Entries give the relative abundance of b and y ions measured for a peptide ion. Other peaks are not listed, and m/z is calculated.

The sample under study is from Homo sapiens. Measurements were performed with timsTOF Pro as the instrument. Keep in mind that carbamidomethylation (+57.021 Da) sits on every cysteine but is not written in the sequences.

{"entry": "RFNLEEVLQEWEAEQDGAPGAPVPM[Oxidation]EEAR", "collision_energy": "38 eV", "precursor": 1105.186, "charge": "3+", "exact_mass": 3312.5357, "productMz": [246.156,374.668,472.729,508.247,585.285,620.803,649.314,660.346,722.865,748.329,770.857,789.389,822.904,835.378,887.426,888.457,935.418,944.451,951.455,1001.541,1008.969,1015.488,1028.458,1037.479,1072.509,1072.998,1092.979,1121.524,1129.600,1169.562,1185.553,1213.550,1240.599,1258.643,1283.614,1297.620,1332.141,1412.647,1444.722,1470.179,1573.765], "h": [18,24,22,37,100,23,18,28,18,56,19,26,26,4,5,4,33,18,29,4,19,11,20,19,16,41,12,20,4,33,24,10,15,20,33,7,13,17,16,16,11], "assignment": ["y2","y6++","y8++","y9++","y11++","y12++","y13++","b5","b11++","y6","y15++","b6","b13++","y16++","b14++","b7","y18++","y8","b15++","b8","b16++","y9","y19++","b17++","y10","b18++","y20++","b19++","b9","y11","b21++","y22++","y12","b10","b23++","y13","b24++","y14","b11","b26++","b12"]}

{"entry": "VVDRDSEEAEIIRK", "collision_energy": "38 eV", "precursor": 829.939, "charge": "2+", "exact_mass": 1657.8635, "productMz": [303.214,470.272,529.382,585.299,658.425,729.462,801.374,858.504,930.416,1074.579,1130.496,1189.606], "h": [36,54,60,100,24,46,42,92,55,43,53,42], "assignment": ["y2","b4","y4","b5","y5","y6","b7","y7","b8","y9","b10","y10"]}

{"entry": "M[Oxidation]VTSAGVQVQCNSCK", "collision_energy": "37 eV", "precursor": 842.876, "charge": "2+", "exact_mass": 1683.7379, "productMz": [247.111,348.159,394.175,435.191,506.228,563.249,662.318,668.249,790.376,796.308,889.445,895.376,1017.503,1023.435,1122.503,1179.525,1250.562,1337.594], "h": [81,50,99,71,24,62,40,50,55,56,58,63,73,56,12,100,48,43], "assignment": ["b2","b3","y3","b4","b5","b6","b7","y5","b8","y6","b9","y7","b10","y8","y9","y10","y11","y12"]}

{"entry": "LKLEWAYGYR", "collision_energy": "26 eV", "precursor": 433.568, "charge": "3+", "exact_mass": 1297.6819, "productMz": [242.186,279.637,338.182,355.270,395.204,484.313,558.267,629.304,670.392,741.429,815.383,944.426,1057.510], "h": [15,17,24,16,62,11,100,42,4,11,12,9,6], "assignment": ["b2","y4++","y2","b3","y3","b4","y4","y5","b5","b6","y6","y7","y8"]}

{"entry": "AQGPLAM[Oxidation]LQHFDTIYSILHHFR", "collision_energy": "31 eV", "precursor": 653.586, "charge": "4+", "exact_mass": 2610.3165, "productMz": [257.124,298.656,411.740,455.256,459.246,536.788,538.298,593.330,596.305,643.854,701.367,709.389,774.902,822.473,843.431,851.917,907.460,909.505,964.002,1037.520,1072.569,1073.039,1185.653,1210.604,1286.700,1401.727], "h": [42,53,19,64,61,57,56,34,76,7,48,37,20,28,25,53,100,18,54,43,28,57,33,58,31,39], "assignment": ["b3","y4++","y6++","y7++","y3","y8++","b6","y9++","y4","y10++","y11++","y5","y12++","y6","y13++","b15++","y14++","y7","y15++","y16++","y8","y17++","y9","b11","y10","y11"]}

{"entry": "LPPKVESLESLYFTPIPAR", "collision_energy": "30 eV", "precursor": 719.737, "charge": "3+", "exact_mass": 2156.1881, "productMz": [277.176,327.700,343.209,436.292,456.293,497.284,535.360,540.800,553.346,597.342,647.346,654.393,664.403,678.874,747.404,751.435,752.408,801.462,802.932,864.519,956.527,964.525,974.033,993.562,1077.609,1080.594,1164.641,1193.678,1293.684,1356.741,1406.768,1604.857], "h": [18,15,26,11,15,14,6,23,100,14,11,52,18,10,5,10,11,44,15,17,4,20,11,2,4,8,5,3,3,6,6,3], "assignment": ["y5++","y6++","y3","b4","y4","b9++","b5","b10++","y5","b11++","y11++","y6","b6","b12++","y13++","b7","b13++","y7","b14++","b8","b17++","y8","y17++","b9","y9","b10","y10","b11","y11","b12","y12","b14"]}

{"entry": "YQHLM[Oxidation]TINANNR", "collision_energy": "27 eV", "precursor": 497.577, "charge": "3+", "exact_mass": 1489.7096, "productMz": [289.162,395.681,403.205,429.188,474.242,509.245,542.272,588.285,664.330,689.308,701.369,790.355,1017.482], "h": [24,30,15,27,16,17,20,100,4,34,16,11,22], "assignment": ["y2","b6++","y3","b3","y4","b8++","b4","y5","y11++","b5","y6","b6","b8"]}